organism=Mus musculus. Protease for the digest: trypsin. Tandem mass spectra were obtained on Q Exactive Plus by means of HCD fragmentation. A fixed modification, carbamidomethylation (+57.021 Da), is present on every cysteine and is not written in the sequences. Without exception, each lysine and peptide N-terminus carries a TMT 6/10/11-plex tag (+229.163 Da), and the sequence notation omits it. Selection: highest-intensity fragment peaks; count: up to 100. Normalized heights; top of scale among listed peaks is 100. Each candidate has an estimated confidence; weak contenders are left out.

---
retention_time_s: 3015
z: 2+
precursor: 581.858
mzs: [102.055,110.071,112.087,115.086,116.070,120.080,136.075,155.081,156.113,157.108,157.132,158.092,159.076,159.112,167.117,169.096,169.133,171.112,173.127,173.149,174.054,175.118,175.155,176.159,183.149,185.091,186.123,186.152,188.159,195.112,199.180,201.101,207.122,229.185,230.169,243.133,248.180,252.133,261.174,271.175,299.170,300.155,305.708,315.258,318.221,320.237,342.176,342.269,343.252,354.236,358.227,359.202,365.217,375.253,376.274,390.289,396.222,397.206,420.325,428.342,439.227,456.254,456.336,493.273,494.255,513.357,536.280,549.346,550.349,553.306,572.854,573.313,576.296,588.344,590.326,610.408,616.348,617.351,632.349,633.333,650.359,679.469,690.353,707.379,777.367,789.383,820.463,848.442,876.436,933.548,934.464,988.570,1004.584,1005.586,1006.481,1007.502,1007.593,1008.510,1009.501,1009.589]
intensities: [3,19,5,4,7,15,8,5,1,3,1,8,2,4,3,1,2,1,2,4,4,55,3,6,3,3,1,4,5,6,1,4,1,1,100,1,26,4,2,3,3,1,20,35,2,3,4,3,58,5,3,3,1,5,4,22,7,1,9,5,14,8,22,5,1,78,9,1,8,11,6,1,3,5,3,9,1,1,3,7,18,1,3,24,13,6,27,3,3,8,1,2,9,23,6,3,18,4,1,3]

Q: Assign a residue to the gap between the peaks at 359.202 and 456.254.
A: The observed gap, 97.052, agrees with the residue mass of proline (P), 97.053.

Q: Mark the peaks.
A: whole tag = 230.17; b3 = 513.36; b1 = 343.25; y1 = 175.12; a1 = 315.26; y8 = 820.46; y7 = 707.38; b2 = 456.34; y6 = 650.36; y4-NH3 = 439.23; y5 = 553.31; y5-NH3 = 536.28; b4 = 610.41; y4 = 456.25; y1-NH3 = 158.09; y6-NH3 = 633.33; precursor-H2O²⁺ = 572.85; internal PP = 195.11; internal GP = 155.08; imm R-NH3 = 112.09; a2 = 428.34; y3-NH3 = 342.18; internal GPP = 252.13; y1-H2O = 157.11; internal PS = 185.09; y7-NH3 = 690.35; internal PP-CO = 167.12; y3 = 359.20; y6-H2O = 632.35; internal LG = 171.11; internal LGPP = 365.22

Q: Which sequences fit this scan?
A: LLGPPPPSR (99%)

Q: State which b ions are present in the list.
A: b1, b2, b3 and b4.

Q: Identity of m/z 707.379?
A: You are looking at y7 at m/z 707.379, which corresponds to the last 7 residues (GPPPPSR), charge 1+.

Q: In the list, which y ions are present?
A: y1, y3, y4, y5, y6, y7 and y8.

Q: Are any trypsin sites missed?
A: No missed cleavages.